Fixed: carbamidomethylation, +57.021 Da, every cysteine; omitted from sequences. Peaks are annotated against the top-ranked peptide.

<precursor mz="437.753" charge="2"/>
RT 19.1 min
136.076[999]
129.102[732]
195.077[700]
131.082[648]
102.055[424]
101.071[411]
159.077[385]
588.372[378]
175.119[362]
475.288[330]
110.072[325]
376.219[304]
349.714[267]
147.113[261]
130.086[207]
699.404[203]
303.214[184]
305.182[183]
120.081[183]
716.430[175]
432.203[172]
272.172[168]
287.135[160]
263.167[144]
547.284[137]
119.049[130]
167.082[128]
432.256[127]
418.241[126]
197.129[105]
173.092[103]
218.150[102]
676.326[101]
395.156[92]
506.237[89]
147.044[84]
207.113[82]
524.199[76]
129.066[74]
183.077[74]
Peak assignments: 147.113 y1 +K | 218.150 y2 +A | 305.182 y3 +S | 376.219 y4 +A | 475.288 y5 +V | 588.372 y6 +L | 716.430 y7 +Q | 159.077 b2 +SA | 287.135 b3 +Q | 129.102 y1-H2O | 130.086 y1-NH3 | 699.404 y7-NH3 | 349.714 y7-H2O(2+) | 131.082 a2 | 101.071 imm Q
Candidate peptides:
* SAQLVASAK: secure
Chemical formula: C37H67N11O13
Intensity explained: 48%
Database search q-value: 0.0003
Measured neutral mass: 873.491 Da

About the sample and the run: The sample was taken from Mus musculus. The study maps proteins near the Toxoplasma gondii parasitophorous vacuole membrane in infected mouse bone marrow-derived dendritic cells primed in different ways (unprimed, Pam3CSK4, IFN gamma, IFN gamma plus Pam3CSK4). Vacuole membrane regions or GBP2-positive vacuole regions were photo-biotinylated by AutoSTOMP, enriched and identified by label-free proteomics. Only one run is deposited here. Protein cleavage by trypsin. Fragmentation was carried out by HCD, with Q Exactive HF as the instrument.